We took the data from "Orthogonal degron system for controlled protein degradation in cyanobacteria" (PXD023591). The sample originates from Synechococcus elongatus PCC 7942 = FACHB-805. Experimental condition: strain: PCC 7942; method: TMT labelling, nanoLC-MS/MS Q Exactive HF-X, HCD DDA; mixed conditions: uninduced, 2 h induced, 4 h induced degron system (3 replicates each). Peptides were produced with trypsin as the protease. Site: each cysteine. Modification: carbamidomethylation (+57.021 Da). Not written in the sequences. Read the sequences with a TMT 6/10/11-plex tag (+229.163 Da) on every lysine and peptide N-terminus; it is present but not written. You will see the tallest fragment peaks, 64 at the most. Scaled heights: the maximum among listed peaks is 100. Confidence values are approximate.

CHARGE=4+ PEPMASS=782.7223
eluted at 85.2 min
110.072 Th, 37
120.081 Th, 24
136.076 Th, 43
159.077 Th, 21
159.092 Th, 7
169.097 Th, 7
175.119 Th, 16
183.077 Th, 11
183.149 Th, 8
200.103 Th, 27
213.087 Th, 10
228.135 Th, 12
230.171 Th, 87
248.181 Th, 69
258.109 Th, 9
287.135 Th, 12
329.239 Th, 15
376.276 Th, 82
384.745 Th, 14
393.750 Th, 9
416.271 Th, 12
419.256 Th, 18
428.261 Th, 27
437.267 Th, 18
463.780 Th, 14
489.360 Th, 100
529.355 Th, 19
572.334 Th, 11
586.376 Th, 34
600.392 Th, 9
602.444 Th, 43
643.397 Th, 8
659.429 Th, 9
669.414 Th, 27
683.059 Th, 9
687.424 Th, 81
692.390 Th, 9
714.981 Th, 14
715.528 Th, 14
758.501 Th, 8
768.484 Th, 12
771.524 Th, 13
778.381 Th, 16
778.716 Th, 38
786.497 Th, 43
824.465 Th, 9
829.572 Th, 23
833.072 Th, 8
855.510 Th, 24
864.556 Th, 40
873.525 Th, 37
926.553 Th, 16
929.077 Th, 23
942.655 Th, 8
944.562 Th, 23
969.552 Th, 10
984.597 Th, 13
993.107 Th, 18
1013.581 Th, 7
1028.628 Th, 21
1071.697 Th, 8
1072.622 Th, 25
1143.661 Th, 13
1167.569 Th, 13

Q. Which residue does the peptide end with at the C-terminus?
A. Lysine (K).

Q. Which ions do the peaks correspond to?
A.
y1 376.276
y2 489.360
y3 602.444
y4 715.528
y5 829.572
y6 942.655
y7 1071.697
y8++ 714.981
y9++ 771.524
y11++ 864.556
y12++ 929.077
y13++ 993.107
y14++ 1028.628
b1 329.239
b2 416.271
b3 529.355
b4 586.376
b5 687.424
b6 786.497
b7 873.525
b8 944.562
b9 1072.622
b10 1143.661
y13-NH3++ 984.597
b5-H2O 669.414
b6-H2O 768.484
b7-H2O 855.510
b8-H2O 926.553
a5 659.429
a6 758.501
internal GT 159.077
internal AQ 200.103
internal LN 228.135
internal QE 258.109
internal SAQ 287.135
internal ELK 600.392
cleaved tag 230.171

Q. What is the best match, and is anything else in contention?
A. VSLGTVSAQAQEGELKELNLILK 99%